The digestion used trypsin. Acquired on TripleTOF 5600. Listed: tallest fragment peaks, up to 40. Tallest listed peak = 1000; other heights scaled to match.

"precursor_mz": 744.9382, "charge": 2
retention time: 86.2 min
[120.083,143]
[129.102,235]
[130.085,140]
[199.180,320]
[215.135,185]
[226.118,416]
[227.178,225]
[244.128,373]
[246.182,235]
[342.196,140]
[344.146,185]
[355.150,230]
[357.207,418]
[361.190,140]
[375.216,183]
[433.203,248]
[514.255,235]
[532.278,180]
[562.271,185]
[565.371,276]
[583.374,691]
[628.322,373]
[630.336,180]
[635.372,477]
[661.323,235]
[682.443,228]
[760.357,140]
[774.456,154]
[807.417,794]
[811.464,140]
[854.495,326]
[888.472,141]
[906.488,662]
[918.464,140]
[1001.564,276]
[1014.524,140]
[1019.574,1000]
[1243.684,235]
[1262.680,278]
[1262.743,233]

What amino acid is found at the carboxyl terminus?
The residue is lysine (K).

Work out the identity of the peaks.
120.083,F immonium
129.102,y1-H2O
130.085,y1-NH3
199.180,a2
227.178,b2
244.128,int. DK
246.182,y2
342.196,b3
357.207,y3-H2O
375.216,y3
433.203,int. GDFL
565.371,b5-H2O
583.374,b5
635.372,y5
682.443,b6
807.417,y7
854.495,b8
888.472,y8-H2O
906.488,y8
1001.564,b9
1019.574,y9
1243.684,b11
1262.680,y11

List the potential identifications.
LLDKLVGDFLEVK (0.99)

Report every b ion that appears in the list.
b2, b3, b5, b6, b8, b9 and b11.

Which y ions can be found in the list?
y2, y3, y5, y7, y8, y9 and y11.